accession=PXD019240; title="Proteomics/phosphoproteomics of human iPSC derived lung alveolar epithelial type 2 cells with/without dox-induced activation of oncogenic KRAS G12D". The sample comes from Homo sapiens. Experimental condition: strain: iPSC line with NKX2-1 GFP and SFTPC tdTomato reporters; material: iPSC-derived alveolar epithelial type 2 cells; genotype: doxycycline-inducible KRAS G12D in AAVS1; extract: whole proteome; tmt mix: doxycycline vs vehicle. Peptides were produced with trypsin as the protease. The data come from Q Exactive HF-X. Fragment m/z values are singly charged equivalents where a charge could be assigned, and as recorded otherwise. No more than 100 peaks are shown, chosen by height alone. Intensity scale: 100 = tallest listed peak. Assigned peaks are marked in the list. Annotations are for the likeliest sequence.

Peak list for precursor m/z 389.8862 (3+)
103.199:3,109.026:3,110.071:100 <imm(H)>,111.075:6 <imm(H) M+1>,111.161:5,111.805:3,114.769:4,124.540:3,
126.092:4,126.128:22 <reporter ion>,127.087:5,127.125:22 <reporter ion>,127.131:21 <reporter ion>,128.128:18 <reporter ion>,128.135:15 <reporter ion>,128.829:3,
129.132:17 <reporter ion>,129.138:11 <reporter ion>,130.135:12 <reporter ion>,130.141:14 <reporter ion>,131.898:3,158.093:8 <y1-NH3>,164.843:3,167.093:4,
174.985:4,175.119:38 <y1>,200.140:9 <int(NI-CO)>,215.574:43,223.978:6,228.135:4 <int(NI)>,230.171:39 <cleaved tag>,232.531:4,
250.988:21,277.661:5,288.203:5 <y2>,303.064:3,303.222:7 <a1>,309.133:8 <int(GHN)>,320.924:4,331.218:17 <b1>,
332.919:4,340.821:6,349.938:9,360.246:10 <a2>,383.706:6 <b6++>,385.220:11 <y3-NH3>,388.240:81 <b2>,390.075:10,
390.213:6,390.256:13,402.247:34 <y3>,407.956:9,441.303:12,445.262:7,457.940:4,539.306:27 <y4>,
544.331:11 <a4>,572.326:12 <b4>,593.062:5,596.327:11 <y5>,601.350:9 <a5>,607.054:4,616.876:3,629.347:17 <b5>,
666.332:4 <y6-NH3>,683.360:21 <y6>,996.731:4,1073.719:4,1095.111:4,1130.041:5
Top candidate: [+229.1629]-TGPSGHNIR
Match confidence: firm
Also possible: nothing close
Modifications: a TMT 6/10/11-plex tag on the N-terminus; Elemental formula: C46[13C]4H83N16[15N]O15; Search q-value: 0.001; Source protein: E3 ubiquitin-protein ligase MYCBP2 (MYCBP2, O75592); Protein's organism: Homo sapiens